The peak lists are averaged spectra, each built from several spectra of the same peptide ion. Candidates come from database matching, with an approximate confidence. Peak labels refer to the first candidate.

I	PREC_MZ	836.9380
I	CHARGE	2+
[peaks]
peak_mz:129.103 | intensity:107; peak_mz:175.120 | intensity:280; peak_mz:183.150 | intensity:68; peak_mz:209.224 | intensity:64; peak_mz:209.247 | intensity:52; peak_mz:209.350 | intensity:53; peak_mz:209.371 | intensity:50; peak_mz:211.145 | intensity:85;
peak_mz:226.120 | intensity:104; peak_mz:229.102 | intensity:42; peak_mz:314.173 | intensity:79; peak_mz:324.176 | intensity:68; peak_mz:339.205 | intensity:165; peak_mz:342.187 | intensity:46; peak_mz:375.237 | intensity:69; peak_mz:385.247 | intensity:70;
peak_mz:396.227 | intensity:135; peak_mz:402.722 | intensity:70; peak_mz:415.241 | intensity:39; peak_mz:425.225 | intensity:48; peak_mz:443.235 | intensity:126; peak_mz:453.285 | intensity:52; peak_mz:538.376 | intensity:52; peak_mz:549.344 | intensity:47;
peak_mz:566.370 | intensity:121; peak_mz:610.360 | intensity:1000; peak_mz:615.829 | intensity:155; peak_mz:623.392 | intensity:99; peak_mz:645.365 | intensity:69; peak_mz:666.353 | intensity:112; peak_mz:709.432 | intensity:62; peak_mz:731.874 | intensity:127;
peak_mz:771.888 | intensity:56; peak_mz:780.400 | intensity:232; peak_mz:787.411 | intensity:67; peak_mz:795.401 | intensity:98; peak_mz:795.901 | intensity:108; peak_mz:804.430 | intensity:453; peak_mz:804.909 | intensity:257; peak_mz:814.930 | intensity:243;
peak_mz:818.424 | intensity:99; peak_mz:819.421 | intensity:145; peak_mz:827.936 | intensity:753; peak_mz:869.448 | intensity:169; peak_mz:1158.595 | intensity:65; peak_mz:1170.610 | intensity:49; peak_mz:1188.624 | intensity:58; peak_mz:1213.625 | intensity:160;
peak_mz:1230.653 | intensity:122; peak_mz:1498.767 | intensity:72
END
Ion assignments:
y1	175.120
y3	375.237
y7	804.430
y7++	402.722
y11	1230.653
y11++	615.829
y12++	666.353
y13++	731.874
y14++	780.400
b2	211.145
b3	342.187
b4	443.235
b8	869.448
b14	1498.767
y7-NH3	787.411
y11-NH3	1213.625
y14-NH3++	771.888
b3-H2O	324.176
b4-H2O	425.225
a2	183.150
a4	415.241
parent-H2O++	827.936
int PM	229.102
Proposed peptide: LPMTPITDSGRETVR
Probability correct: 0.99
Close rivals: n/a
Mods: none | Explained intensity: 49% | Taxon: Escherichia coli

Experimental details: Sample source (organism): Escherichia coli. Spectra were acquired by HCD fragmentation.